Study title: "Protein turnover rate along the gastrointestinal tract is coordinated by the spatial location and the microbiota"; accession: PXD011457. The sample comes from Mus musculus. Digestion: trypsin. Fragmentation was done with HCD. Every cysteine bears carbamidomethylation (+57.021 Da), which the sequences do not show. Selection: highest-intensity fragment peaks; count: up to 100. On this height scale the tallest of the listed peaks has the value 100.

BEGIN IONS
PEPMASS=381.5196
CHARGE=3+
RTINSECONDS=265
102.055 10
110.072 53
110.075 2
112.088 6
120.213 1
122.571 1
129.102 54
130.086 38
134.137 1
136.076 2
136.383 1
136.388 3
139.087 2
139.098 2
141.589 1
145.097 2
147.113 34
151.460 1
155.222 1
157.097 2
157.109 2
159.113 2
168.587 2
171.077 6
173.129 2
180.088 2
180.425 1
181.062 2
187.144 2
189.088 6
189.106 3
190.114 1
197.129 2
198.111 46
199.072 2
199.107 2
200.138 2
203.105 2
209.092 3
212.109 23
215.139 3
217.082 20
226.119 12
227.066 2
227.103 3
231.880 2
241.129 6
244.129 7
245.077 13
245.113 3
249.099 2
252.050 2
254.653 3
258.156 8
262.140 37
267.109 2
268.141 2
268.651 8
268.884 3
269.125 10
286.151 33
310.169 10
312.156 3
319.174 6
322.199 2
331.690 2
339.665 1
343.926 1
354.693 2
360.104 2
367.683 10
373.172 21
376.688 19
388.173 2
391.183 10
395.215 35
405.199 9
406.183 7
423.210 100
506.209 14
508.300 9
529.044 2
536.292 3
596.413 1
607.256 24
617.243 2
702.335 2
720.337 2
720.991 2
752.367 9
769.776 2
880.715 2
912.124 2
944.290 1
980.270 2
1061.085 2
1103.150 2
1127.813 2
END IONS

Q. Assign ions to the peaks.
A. 147.113 y(1)+, 262.140 y(2)+, 391.183 y(3)+, 506.209 y(4)+, 607.256 y(5)+, 720.337 y(6)+, 286.151 b(2)+, 423.210 b(3)+, 212.109 b(3)++, 536.292 b(4)+, 268.651 b(4)++, 319.174 b(5)++, 752.367 b(6)+, 376.688 b(6)++, 129.102 y(1)-H2O+, 130.086 y(1)-NH3+, 244.129 y(2)-H2O+, 245.113 y(2)-NH3+, 373.172 y(3)-H2O+, 702.335 y(6)-H2O+, 268.141 b(2)-H2O+, 269.125 b(2)-NH3+, 405.199 b(3)-H2O+, 406.183 b(3)-NH3+, 203.105 b(3)-H2O++, 310.169 b(5)-H2O++, 367.683 b(6)-H2O++, 258.156 a(2)+, 395.215 a(3)+, 508.300 a(4)+, 187.144 internal LT-CO, 189.088 internal TD-CO, 197.129 internal LT-H2O, 199.072 internal TD-H2O, 215.139 internal LT, 217.082 internal TD, 227.066 internal DE-H2O, 245.077 internal DE, 249.099 internal EH-H2O, 267.109 internal EH, 360.104 internal DED, 102.055 immonium E, 110.072 immonium H, 112.088 immonium R-NH3

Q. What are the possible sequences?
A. REHLTDEDK
P(correct): 99%

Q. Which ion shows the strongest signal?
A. The peak at m/z 423.210 is assigned to b(3)+, which represents the first 3 residues (REH), charge 1+.